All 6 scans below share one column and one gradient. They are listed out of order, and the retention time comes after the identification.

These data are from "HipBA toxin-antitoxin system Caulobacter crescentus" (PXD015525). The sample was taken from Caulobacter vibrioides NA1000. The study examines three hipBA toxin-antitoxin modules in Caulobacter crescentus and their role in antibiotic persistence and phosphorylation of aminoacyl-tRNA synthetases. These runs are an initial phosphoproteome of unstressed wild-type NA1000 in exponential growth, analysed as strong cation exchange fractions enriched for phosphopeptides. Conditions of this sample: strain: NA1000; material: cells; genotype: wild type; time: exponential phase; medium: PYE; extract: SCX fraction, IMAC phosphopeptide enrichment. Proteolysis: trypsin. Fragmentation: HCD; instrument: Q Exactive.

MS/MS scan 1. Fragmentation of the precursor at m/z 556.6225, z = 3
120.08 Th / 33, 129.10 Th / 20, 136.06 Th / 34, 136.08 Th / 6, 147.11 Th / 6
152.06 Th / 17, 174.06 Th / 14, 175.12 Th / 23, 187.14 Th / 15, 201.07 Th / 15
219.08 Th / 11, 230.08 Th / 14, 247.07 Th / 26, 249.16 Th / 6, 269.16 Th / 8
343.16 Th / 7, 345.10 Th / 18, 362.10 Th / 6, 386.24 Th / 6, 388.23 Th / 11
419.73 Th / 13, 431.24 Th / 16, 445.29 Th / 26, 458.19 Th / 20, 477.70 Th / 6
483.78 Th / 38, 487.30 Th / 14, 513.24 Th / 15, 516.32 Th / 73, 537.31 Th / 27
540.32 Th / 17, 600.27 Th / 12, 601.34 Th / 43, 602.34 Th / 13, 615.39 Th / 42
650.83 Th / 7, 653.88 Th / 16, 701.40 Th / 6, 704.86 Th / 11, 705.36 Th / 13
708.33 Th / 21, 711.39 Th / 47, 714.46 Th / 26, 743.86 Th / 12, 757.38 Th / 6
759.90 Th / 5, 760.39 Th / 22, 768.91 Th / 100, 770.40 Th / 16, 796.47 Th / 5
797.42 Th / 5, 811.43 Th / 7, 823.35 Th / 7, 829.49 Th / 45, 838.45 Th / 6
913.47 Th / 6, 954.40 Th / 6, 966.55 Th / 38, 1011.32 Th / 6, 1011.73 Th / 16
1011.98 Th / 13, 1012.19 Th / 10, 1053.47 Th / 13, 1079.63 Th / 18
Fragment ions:
y1 +K 147.11
y4 +AAR 445.29
y5 +A 516.32
y6 +V 615.39
y7 +V 714.46
y8 +D 829.49
y9 +H 966.55
y9²⁺ 483.78
y10 +L 1079.63
y10²⁺ 540.32
y12²⁺ +NL 653.88
y13²⁺ +D 711.39
y14²⁺ +D 768.91
b2 +MD 247.07
b3 +D 362.10
b8 954.40
b8²⁺ 477.70
b9 +V 1053.47
y1-H2O 129.10
y14-H2O²⁺ 759.90
y14-NH3²⁺ 760.39
a2 219.08
DN internal 230.08
DNL internal 343.16
DDN internal 345.10
DDNL internal 458.19
Interpretation: MDDNLLHDVVAAARK
Match confidence: firm
Eluted at 25.6 min

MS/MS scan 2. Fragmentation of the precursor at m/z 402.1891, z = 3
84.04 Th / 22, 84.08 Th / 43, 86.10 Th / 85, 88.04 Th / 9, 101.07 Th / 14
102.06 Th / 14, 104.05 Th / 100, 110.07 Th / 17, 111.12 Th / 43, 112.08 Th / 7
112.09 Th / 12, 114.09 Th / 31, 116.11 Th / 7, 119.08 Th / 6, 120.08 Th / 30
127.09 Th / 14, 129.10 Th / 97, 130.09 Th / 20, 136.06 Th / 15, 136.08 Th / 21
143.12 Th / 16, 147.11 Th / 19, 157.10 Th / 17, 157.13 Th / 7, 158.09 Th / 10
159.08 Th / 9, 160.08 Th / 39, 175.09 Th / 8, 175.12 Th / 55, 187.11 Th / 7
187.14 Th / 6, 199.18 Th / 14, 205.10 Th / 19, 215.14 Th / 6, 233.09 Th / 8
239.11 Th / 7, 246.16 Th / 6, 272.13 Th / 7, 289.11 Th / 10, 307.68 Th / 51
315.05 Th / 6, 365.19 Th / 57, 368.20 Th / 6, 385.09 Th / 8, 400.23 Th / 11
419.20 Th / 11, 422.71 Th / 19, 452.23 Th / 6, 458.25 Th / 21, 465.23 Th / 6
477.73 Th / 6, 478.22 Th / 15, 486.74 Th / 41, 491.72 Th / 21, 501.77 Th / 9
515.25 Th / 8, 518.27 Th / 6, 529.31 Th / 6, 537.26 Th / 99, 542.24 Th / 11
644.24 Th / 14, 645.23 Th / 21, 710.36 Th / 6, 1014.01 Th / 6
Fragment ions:
y1 +R 175.12
y3 +PW 458.25
y4²⁺ +R 307.68
y5²⁺ +D 365.19
y6²⁺ +D 422.71
y7²⁺ +Q 486.74
y8²⁺ +T 537.26
b2 +MT 233.09
y1-NH3 158.09
y7-H2O²⁺ 477.73
y7-NH3²⁺ 478.22
a2 205.10
imm Q-NH3 84.04
imm D 88.04
imm Q 101.07
imm M 104.05
imm R-NH3 112.09
Interpretation: MTQDDRPWR
Match confidence: firm
Eluted at 15.5 min

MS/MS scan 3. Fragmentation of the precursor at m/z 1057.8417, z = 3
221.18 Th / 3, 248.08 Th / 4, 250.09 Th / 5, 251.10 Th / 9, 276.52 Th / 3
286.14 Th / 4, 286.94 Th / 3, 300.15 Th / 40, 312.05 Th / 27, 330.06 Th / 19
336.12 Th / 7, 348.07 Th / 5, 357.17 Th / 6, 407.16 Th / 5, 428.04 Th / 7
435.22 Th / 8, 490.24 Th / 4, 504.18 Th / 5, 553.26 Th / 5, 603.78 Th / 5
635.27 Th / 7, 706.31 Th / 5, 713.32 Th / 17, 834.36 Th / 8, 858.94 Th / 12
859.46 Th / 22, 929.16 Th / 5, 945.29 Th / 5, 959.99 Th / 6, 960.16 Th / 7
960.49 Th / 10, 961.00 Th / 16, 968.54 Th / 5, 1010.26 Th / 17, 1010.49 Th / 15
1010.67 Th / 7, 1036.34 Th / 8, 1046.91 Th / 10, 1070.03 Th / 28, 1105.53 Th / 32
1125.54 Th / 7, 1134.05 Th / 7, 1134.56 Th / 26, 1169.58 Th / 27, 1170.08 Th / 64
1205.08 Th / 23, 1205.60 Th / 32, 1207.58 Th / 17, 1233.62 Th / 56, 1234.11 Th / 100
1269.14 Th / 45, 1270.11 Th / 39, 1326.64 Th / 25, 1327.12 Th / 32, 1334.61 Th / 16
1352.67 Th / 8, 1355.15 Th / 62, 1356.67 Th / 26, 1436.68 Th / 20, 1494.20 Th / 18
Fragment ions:
y3 +WER 490.24
y8 1105.53
y8²⁺ 553.26
y13²⁺ 858.94
y15²⁺ +SD 959.99
y17²⁺ +GY 1070.03
y18²⁺ +Q 1134.05
y19²⁺ +A 1169.58
y20²⁺ +A 1205.08
y21²⁺ +G 1233.62
y22²⁺ +A 1269.14
y23²⁺ +D 1326.64
y24²⁺ +G 1355.15
y25²⁺ +Y 1436.68
y26²⁺ +D 1494.20
b3 +LAD 300.15
b6 +YGD 635.27
b7 +A 706.31
b9 +GA 834.36
y18-NH3²⁺ 1125.54
YS internal 251.10
DYG internal 336.12
ADYG internal 407.16
y15²⁺+i 960.49
y19²⁺+i 1170.08
Interpretation: LADYGDAGAAQGYSDRLLQTPEFLEWER
Match confidence: firm
Eluted at 30.7 min

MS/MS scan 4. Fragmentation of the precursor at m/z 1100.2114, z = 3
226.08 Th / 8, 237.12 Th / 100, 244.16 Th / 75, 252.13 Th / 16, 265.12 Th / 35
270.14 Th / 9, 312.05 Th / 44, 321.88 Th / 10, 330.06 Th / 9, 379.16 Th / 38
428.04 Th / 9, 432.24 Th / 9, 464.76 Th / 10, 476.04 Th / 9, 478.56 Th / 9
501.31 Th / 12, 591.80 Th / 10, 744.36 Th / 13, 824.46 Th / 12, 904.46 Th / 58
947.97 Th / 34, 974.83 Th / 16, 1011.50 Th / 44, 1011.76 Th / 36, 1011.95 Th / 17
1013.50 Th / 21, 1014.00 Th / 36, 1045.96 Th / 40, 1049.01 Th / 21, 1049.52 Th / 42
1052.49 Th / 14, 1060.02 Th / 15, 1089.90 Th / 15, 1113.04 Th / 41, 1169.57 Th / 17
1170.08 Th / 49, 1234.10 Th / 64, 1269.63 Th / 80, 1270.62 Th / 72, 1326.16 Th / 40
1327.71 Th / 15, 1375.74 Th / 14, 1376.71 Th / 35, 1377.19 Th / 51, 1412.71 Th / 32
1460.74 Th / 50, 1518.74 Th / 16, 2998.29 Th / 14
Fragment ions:
y2 +PK 244.16
y5 +SGL 501.31
y12 1375.74
y16²⁺ 904.46
y17²⁺ +S 947.97
y18²⁺ +M 1013.50
y19²⁺ +A 1049.01
y20²⁺ +Q 1113.04
y21²⁺ +L 1169.57
y22²⁺ +E 1234.10
y23²⁺ +A 1269.63
y24²⁺ +L 1326.16
y25²⁺ +T 1376.71
y27²⁺ +PA 1460.74
b2 +TY 265.12
b3 +N 379.16
b7-NH3 744.36
a2 237.12
PAT-H2O internal 252.13
PAT internal 270.14
y18²⁺+i 1014.00
y19²⁺+i 1049.52
Interpretation: TYNPATLAELQAMSPGYDWNRYIAASGLPK
Match confidence: firm
Eluted at 31.5 min

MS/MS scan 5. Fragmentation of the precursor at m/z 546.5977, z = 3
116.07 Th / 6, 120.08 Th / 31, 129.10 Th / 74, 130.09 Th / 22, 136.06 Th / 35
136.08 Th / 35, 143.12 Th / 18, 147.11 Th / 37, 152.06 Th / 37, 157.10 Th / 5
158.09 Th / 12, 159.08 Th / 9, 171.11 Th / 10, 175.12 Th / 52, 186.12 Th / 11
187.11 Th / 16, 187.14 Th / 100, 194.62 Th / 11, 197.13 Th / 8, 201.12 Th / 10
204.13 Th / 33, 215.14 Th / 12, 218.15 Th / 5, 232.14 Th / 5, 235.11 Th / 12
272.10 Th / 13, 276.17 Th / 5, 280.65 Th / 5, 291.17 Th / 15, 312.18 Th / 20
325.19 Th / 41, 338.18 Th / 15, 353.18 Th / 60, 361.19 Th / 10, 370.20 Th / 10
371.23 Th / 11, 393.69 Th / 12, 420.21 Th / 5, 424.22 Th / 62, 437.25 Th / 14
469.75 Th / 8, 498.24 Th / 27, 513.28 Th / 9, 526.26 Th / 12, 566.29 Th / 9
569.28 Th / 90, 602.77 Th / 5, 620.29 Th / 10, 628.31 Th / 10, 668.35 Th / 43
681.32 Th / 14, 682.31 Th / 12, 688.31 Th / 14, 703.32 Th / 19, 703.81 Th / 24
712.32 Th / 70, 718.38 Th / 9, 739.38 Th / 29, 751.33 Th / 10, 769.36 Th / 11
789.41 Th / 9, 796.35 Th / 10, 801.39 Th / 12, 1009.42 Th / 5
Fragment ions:
y1 +R 175.12
y2 +Y 338.18
y3 +V 437.25
y4 +E 566.29
y5 +D 681.32
y6 +D 796.35
y11²⁺ 712.32
b2 +TI 215.14
y1-NH3 158.09
y11-H2O²⁺ 703.32
y11-NH3²⁺ 703.81
b2-H2O 197.13
b3-H2O 325.19
a2 187.14
QRID internal 513.28
imm Y 136.08
Interpretation: TIQRIDDDDEVYR
Match confidence: firm
Eluted at 17.4 min

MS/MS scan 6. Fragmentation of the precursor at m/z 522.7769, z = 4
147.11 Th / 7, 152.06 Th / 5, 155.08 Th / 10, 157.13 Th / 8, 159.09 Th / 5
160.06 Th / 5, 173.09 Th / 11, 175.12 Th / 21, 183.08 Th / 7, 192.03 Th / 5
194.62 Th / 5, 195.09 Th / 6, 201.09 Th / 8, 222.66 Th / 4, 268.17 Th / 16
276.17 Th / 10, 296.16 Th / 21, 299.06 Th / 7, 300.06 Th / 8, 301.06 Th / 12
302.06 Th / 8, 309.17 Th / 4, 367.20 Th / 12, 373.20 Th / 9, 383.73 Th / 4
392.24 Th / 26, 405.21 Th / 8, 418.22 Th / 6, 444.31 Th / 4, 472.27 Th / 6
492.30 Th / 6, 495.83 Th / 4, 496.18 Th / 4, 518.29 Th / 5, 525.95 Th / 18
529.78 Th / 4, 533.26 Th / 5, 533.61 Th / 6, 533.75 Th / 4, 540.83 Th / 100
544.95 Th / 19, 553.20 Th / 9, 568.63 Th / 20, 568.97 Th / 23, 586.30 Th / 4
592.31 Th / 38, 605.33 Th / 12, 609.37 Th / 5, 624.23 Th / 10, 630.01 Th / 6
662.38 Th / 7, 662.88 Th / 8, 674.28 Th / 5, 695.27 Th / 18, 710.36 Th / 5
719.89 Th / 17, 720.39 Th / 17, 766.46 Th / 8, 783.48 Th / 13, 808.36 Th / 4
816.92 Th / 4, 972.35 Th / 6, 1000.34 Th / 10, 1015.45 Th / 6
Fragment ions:
y1 +R 175.12
y3 +LR 444.31
y3²⁺ 222.66
y6 +PLE 783.48
y6²⁺ 392.24
y8²⁺ +SI 492.30
y9²⁺ +P 540.83
y11²⁺ +QD 662.38
y12²⁺ +D 719.89
y13³⁺ +H 525.95
y14²⁺ +G 816.92
y14³⁺ 544.95
y15³⁺ +A 568.63
y16³⁺ +A 592.31
y17³⁺ +I 630.01
b2 +EA 201.09
y6-NH3 766.46
y6-NH3²⁺ 383.73
b2-H2O 183.08
b3-H2O 296.16
b4-H2O 367.20
a2 173.09
GH internal 195.09
HDQD internal 496.18
PLELR internal 609.37
y15³⁺+i 568.97
y11²⁺+i 662.88
y12²⁺+i 720.39
Interpretation: EAIAAGHDQDPSIPLELRR
Match confidence: firm
Eluted at 20.8 min